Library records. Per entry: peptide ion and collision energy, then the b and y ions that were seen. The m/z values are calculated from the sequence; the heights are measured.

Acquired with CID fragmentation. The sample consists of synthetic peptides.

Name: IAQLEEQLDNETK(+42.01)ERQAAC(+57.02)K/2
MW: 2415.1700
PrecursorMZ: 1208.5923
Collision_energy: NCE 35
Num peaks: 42
378.181 3 y3
426.271 2 b4
449.218 6 y4
555.314 5 b5
577.276 3 y5
684.356 6 b6
688.833 3 y11^2+
733.377 24 y6
777.886 3 b13^2+
802.888 2 y13^2+
812.415 14 b7
842.407 1 b14^2+
862.420 18 y7
866.918 3 y14^2+
920.458 2 b15^2+
925.499 16 b8
931.439 18 y15^2+
984.487 3 b16^2+
995.960 10 y16^2+
1020.006 6 b17^2+
1032.526 18 y8
1040.526 22 b9
1052.502 19 y17^2+
1055.524 4 b18^2+
1116.532 12 y18^2+
1133.573 33 y9
1135.540 9 b19^2+
1152.050 12 y19^2+
1154.569 10 b10
1262.616 13 y10
1283.611 9 b11
1376.659 100 y11
1384.659 3 b12
1491.686 33 y12
1554.765 2 b13
1604.770 21 y13
1683.807 4 b14
1732.828 11 y14
1839.908 6 b15
1861.871 8 y15
1967.967 7 b16
1990.913 4 y16

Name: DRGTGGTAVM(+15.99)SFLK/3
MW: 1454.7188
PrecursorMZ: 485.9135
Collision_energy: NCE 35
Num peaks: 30
147.113 17 y1
215.606 2 b4^2+
244.117 2 b5^2+
260.197 19 y2
272.135 2 b2
321.170 15 y5^2+
323.151 4 b7^2+
329.157 4 b3
358.670 23 b8^2+
370.704 43 y6^2+
406.223 32 y7^2+
407.265 19 y3
408.204 19 b9^2+
430.204 6 b4
456.747 13 y8^2+
494.297 34 y4
513.768 4 y10^2+
525.238 9 b11^2+
544.247 6 b6
564.292 11 y11^2+
592.803 6 y12^2+
598.772 17 b12^2+
641.333 100 y5
645.295 26 b7
655.314 72 b13^2+
670.853 9 y13^2+
716.332 19 b8
740.401 77 y6
811.438 11 y7
815.401 2 b9

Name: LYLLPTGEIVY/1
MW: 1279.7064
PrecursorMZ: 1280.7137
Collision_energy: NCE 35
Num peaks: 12
390.239 2 b3
503.323 3 b4
600.376 2 b5
701.423 4 b6
758.445 3 b7
778.398 92 y7
887.487 48 b8
891.482 32 y8
1000.571 64 b9
1004.566 5 y9
1099.640 100 b10
1167.630 2 y10

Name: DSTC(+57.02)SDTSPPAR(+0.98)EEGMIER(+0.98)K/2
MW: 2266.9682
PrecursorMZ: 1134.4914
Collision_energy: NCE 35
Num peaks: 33
433.241 5 y3
464.145 2 b4
546.325 1 y4
551.177 3 b5
610.801 3 y10^2+
638.759 2 b12^2+
666.204 4 b6
677.365 2 y5
703.280 2 b13^2+
707.853 5 y12^2+
734.387 4 y6
767.251 4 b7
854.283 32 b8
863.429 5 y7
902.923 1 y16^2+
982.896 3 b18^2+
992.472 7 y8
1033.462 8 y18^2+
1076.978 5 y19^2+
1119.426 5 b11
1149.557 4 y9
1220.594 1 y10
1276.511 5 b12
1317.647 3 y11
1405.554 1 b13
1414.699 100 y12
1501.732 12 y13
1534.596 3 b14
1602.779 4 y14
1722.658 2 b16
1804.838 2 y16
1835.742 3 b17
1964.869 2 y17

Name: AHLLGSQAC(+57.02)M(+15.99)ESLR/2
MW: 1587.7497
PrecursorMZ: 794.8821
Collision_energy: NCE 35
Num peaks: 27
288.203 1 y2
322.187 50 b3
375.235 7 y3
435.271 23 b4
492.293 12 b5
504.278 6 y4
505.723 1 y8^2+
577.750 1 y10^2+
579.325 8 b6
634.292 1 y11^2+
651.313 7 y5
690.834 18 y12^2+
707.383 18 b7
759.364 16 y13^2+
778.421 22 b8
811.344 22 y6
882.381 31 y7
938.451 5 b9
1010.439 19 y8
1085.487 4 b10
1097.471 26 y9
1154.493 100 y10
1214.529 7 b11
1267.577 61 y11
1301.561 2 b12
1380.661 46 y12
1414.645 7 b13

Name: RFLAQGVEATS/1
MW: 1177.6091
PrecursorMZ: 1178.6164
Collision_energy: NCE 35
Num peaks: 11
417.261 2 b3
488.298 6 b4
616.357 7 b5
673.378 6 b6
691.326 2 y7
772.446 7 b7
875.447 2 y9
901.489 100 b8
972.526 13 b9
1022.515 1 y10
1073.574 39 b10

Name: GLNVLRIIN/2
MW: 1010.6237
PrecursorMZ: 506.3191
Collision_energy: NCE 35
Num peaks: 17
171.113 4 b2
246.145 11 y2
285.156 11 b3
327.208 4 b6^2+
359.229 7 y3
384.224 49 b4
421.266 24 y7^2+
440.292 71 b8^2+
477.808 18 y8^2+
497.308 47 b5
515.330 22 y4
628.414 78 y5
653.409 13 b6
727.482 13 y6
766.493 44 b7
841.525 11 y7
879.577 100 b8

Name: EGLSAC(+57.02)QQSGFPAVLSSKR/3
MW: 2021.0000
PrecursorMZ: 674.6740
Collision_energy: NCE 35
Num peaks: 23
295.685 3 y5^2+
300.155 2 b3
345.219 1 y6^2+
390.246 1 y3
429.264 16 y8^2+
458.225 3 b5
477.278 4 y4
502.798 2 y9^2+
531.309 9 y10^2+
574.825 54 y11^2+
590.362 2 y5
618.255 2 b6
638.854 14 y12^2+
689.430 2 y6
702.883 33 y13^2+
782.899 100 y14^2+
818.417 43 y15^2+
857.520 5 y8
861.933 45 y16^2+
918.475 2 y17^2+
946.986 1 y18^2+
1148.642 2 y11
1165.494 1 b11

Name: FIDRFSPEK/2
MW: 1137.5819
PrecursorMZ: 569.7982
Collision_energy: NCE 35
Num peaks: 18
261.160 5 b2
276.155 3 y2
373.208 41 y3
376.187 7 b3
382.208 16 y6^2+
432.224 3 b7^2+
439.722 6 y7^2+
460.240 8 y4
496.264 7 y8^2+
532.288 8 b4
607.309 6 y5
679.356 10 b5
763.410 16 y6
766.388 84 b6
863.441 2 b7
878.437 30 y7
991.521 2 y8
992.484 100 b8

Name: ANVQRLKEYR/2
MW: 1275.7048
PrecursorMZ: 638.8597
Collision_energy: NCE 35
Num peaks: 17
186.087 1 b2
285.156 3 b3
338.182 100 y2
432.756 5 y6^2+
467.225 7 y3
470.272 3 b8^2+
496.785 2 y7^2+
546.320 6 y8^2+
551.804 3 b9^2+
569.315 8 b5
595.320 23 y4
603.341 5 y9^2+
682.399 3 b6
708.404 11 y5
810.494 30 b7
939.537 90 b8
1102.600 14 b9

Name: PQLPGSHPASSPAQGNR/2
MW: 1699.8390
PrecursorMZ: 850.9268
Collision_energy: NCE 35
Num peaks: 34
339.203 10 b3
346.183 3 y3
408.702 1 y8^2+
474.242 2 y4
492.746 4 y10^2+
493.277 2 b5
545.279 4 y5
561.276 2 y11^2+
580.309 4 b6
604.792 3 y12^2+
614.309 4 b13^2+
633.303 3 y13^2+
642.332 19 y6
678.339 2 b14^2+
681.829 66 y14^2+
717.368 45 b7
729.364 19 y7
738.371 45 y15^2+
802.400 2 y16^2+
814.421 6 b8
816.396 14 y8
885.458 6 b9
887.433 4 y9
972.490 5 b10
984.486 100 y10
1059.522 11 b11
1121.545 16 y11
1208.577 5 y12
1227.612 5 b13
1265.598 4 y13
1355.670 4 b14
1362.651 47 y14
1475.735 2 y15
1526.735 2 b16

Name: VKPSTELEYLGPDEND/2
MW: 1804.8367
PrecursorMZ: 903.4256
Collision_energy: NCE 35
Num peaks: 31
325.223 2 b3
377.130 3 y3
412.255 2 b4
442.740 2 b8^2+
492.157 3 y4
513.303 8 b5
524.271 1 b9^2+
580.814 2 b10^2+
589.210 25 y5
609.324 3 b11^2+
642.346 10 b6
646.231 82 y6
657.851 4 b12^2+
715.364 8 b13^2+
755.430 21 b7
759.316 36 y7
779.885 19 b14^2+
836.907 20 b15^2+
884.472 32 b8
922.379 26 y8
1047.536 35 b9
1051.422 16 y9
1160.620 100 b10
1164.505 7 y10
1217.641 25 b11
1293.548 1 y11
1314.694 3 b12
1394.596 3 y12
1429.721 6 b13
1558.764 6 b14
1578.681 40 y14

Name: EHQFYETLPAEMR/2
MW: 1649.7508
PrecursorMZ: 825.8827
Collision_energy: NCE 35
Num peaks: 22
267.109 6 b2
306.159 8 y2
395.167 10 b3
506.239 3 y4
524.740 14 b8^2+
542.236 8 b4
603.292 100 y5
692.832 5 y11^2+
705.299 16 b5
716.376 19 y6
761.361 9 y12^2+
817.424 60 y7
834.342 6 b6
935.389 8 b7
946.466 35 y8
1048.473 35 b8
1109.530 42 y9
1145.526 5 b9
1256.598 34 y10
1345.606 4 b11
1384.657 30 y11
1476.646 1 b12